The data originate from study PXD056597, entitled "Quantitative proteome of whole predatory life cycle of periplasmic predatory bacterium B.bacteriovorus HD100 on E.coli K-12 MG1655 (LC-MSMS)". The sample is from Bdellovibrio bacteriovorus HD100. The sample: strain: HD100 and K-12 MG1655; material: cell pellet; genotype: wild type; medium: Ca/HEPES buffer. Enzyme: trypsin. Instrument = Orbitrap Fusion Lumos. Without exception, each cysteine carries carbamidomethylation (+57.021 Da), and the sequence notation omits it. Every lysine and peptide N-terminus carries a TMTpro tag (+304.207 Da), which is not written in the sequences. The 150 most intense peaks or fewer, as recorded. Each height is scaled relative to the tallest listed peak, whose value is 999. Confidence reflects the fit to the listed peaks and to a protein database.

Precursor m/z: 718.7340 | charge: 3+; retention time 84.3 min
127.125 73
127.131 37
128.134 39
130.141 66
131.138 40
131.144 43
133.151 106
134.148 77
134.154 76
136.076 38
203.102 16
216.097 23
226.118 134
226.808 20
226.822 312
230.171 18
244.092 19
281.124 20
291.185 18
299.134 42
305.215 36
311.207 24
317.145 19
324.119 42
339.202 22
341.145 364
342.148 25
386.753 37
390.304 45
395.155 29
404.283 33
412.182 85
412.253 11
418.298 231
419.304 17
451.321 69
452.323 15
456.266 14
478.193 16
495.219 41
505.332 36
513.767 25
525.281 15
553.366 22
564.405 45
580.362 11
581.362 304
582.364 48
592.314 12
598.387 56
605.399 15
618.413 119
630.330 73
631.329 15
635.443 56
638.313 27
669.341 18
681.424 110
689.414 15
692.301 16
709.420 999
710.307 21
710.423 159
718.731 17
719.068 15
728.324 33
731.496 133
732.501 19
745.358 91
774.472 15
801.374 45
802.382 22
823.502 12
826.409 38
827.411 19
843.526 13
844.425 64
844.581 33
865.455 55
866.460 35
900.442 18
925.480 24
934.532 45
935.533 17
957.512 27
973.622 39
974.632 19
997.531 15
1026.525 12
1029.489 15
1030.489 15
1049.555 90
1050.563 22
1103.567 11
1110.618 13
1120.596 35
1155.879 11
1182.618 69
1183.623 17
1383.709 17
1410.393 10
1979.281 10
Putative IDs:
#1 VFCDVTNLEHALK - 90%
Molecular formula: C84[13C]14H158N20[15N]4O27S | Precursor mass error: +0.1 ppm | Bonds covered: 8 of 12 | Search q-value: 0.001 | Observed mass: 2153.180 Da | Residues the ladder does not order: F2-D4, N7-E9
Assignments:
127.125  reporter ion
127.131  reporter ion
128.134  reporter ion
130.141  reporter ion
131.138  reporter ion
131.144  reporter ion
133.151  reporter ion
134.148  reporter ion
134.154  reporter ion
305.215  whole tag
386.753  y4^2+
404.283  b1
451.321  y1
452.323  y1 isotope
564.405  y2
618.413  y3-NH3
635.443  y3
718.731  precursor^3+
719.068  precursor^3+ isotope
826.409  b4
827.411  b4 isotope
925.480  b5
1026.525  b6